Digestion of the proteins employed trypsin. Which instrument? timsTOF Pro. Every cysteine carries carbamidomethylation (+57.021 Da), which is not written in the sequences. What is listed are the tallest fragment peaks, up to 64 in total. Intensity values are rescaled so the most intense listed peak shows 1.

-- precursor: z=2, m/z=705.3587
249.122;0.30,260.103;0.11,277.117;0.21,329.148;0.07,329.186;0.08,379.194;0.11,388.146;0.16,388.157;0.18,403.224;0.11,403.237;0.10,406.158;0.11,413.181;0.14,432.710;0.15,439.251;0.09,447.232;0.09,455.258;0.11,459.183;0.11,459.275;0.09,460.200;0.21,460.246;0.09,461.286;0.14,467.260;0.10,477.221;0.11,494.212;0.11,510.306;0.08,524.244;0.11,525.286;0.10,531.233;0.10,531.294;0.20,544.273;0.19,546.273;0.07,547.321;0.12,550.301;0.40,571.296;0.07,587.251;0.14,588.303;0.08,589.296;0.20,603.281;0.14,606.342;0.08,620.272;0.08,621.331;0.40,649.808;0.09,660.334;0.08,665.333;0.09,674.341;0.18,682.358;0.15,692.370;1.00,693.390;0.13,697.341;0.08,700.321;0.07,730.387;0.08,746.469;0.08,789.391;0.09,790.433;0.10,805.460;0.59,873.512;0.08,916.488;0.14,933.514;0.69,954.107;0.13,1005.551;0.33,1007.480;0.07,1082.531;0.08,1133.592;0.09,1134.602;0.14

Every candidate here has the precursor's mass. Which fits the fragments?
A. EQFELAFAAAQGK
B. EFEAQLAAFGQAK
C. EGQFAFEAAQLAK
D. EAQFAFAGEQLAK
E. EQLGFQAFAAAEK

Best fit: B
b and y ions matched to peaks: 4 for A, 13 for B, 1 for C, 1 for D and 0 for E.

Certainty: 0.99
Peak annotations: {"403.224": "y4", "550.301": "y5", "621.331": "y6", "692.370": "y7", "805.460": "y8", "403.237": "y8(2+)", "933.514": "y9", "467.260": "y9(2+)", "1133.592": "y11", "277.117": "b2", "406.158": "b3", "789.391": "b7", "1007.480": "b9", "329.186": "y3-17", "916.488": "y9-17", "388.146": "b3-18", "459.183": "b4-18", "587.251": "b5-18", "700.321": "b6-18", "249.122": "a2"}